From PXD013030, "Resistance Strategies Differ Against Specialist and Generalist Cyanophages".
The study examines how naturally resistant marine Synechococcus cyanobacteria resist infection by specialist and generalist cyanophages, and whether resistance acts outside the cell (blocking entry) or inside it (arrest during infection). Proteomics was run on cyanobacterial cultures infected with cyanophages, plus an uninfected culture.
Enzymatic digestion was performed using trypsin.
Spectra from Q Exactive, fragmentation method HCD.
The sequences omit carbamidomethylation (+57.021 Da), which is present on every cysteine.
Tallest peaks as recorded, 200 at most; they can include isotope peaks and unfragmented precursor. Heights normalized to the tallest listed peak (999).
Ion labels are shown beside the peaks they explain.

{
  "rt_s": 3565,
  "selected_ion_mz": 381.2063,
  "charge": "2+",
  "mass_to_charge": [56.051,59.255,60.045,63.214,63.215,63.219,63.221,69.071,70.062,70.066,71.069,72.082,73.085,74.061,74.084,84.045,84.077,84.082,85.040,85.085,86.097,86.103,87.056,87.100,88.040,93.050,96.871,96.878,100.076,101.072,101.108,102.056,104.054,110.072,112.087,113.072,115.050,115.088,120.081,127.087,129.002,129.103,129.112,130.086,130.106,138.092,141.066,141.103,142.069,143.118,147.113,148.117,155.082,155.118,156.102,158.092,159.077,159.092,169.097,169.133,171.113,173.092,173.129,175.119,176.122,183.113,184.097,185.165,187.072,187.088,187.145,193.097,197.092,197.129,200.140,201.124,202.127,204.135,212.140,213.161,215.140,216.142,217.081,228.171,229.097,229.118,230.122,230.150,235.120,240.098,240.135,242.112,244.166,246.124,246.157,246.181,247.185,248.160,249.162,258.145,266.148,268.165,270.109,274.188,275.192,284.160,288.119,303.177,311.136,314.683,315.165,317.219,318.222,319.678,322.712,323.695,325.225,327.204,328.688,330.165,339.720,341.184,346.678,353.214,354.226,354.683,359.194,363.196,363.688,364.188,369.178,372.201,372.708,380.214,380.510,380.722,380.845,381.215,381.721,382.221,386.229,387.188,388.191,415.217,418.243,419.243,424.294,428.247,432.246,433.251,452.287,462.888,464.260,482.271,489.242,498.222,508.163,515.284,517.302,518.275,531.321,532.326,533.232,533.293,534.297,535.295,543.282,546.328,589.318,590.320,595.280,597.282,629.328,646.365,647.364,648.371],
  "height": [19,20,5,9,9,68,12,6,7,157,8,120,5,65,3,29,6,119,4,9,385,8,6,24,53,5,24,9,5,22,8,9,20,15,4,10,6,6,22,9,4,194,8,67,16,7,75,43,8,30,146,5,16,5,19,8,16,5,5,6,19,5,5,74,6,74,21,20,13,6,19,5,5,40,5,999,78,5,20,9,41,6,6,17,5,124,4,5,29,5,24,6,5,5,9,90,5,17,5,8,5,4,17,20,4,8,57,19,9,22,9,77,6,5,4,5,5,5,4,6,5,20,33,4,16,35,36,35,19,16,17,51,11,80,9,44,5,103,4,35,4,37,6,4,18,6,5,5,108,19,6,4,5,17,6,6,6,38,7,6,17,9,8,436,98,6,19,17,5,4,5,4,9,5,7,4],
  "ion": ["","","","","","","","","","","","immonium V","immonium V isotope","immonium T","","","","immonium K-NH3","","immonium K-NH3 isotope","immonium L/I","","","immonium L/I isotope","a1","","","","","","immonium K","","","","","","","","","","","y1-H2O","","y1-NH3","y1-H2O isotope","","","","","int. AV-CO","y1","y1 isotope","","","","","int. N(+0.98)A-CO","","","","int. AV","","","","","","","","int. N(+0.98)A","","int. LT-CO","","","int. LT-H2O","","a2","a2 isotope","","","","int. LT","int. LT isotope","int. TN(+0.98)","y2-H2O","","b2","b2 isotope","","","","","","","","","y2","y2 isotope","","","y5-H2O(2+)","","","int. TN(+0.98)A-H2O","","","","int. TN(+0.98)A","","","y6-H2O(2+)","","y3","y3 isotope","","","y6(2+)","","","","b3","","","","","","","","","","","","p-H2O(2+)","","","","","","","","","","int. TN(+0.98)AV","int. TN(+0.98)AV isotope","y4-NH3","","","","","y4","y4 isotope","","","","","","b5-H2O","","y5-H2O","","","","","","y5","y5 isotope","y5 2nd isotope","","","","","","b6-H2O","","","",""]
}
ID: DLTN(+0.98)AVK
Estimated confidence: high
Runners-up: n/a
Modified residues: deamidation on N4; Molecular formula: C32H56N8O13; Mass error: +1.8 ppm; Explained intensity: 66%; Bonds covered: 6 of 6; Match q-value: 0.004; Stretches of unproven order: none